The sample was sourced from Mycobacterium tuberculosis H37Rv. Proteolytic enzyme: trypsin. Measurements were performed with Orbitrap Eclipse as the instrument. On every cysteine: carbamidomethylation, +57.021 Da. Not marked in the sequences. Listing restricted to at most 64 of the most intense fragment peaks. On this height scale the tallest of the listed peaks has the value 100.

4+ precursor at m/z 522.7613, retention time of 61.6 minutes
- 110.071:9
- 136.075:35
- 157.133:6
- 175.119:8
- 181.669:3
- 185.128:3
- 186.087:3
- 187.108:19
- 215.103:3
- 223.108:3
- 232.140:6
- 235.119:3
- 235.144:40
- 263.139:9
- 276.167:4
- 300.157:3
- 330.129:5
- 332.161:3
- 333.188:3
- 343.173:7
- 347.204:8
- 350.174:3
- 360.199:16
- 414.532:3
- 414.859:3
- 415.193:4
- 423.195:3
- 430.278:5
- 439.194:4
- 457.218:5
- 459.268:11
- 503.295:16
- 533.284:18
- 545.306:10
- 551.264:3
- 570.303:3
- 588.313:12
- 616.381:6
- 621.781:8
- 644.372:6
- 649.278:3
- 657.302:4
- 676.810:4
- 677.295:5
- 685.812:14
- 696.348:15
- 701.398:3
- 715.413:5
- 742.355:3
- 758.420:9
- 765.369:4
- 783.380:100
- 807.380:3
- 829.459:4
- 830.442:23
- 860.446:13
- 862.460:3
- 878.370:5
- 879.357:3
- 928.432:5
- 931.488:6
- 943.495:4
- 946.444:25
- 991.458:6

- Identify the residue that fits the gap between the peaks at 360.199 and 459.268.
  The two peaks differ by 99.069; this matches valine (V), residue mass 99.068.

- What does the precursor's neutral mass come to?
  2087.016 Da = 4 × (m/z − 1.00728).

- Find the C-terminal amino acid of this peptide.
  Arginine, i.e. R.

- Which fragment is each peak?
  110.071 (immonium H); 175.119 (y1); 186.087 (b2); 232.140 (y2); 300.157 (int GLE); 343.173 (y3-NH3); 360.199 (y3); 415.193 (b4); 439.194 (b8-H2O²⁺); 459.268 (y4); 570.303 (y5-H2O); 588.313 (y5); 621.781 (b11-NH3²⁺); 649.278 (b6-H2O); 657.302 (b12-NH3²⁺); 685.812 (b13-NH3²⁺); 701.398 (y6); 742.355 (b14-NH3²⁺); 758.420 (y7); 829.459 (y8); 878.370 (b8-NH3); 943.495 (y9); 991.458 (b9-NH3)

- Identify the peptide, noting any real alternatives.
  QGQTDHLDLHNAGLEVQGR
Assignment confidence: 99%
Probable co-eluting peptide: VYSYWATR (2+), giving 263.139 (b2); 276.167 (y2); 347.204 (y3); 350.174 (b3); 533.284 (y4); 696.348 (y5); 783.380 (y6); 946.444 (y7)